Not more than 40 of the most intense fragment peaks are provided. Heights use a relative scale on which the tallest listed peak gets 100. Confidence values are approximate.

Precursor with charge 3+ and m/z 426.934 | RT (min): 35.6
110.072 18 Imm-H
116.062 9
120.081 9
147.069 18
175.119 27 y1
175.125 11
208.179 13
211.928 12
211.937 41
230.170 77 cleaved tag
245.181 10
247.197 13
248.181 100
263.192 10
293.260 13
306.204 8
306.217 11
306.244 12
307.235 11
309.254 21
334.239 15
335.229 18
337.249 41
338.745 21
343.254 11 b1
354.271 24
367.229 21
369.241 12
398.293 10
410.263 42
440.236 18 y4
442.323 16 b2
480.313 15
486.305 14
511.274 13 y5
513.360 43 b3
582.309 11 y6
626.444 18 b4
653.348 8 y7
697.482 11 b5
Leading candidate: [TMT6plex]-LVAIAAAGAHR
Est. probability: 99%
Lower-ranked matches: -
Molecular formula: C54[13C]4H100N17[15N]O14
Monoisotopic mass: 1277.7771 Da
Observed mass: 1277.780 Da
Residues the ladder does not order: G8-H10

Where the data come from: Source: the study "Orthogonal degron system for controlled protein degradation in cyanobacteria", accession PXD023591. Source organism: Synechococcus elongatus PCC 7942 = FACHB-805. Recorded for this sample: strain: PCC 7942; method: TMT labelling, nanoLC-MS/MS Q Exactive HF-X, HCD DDA; mixed conditions: uninduced, 2 h induced, 4 h induced degron system (3 replicates each). The protein sample was treated with trypsin for digestion.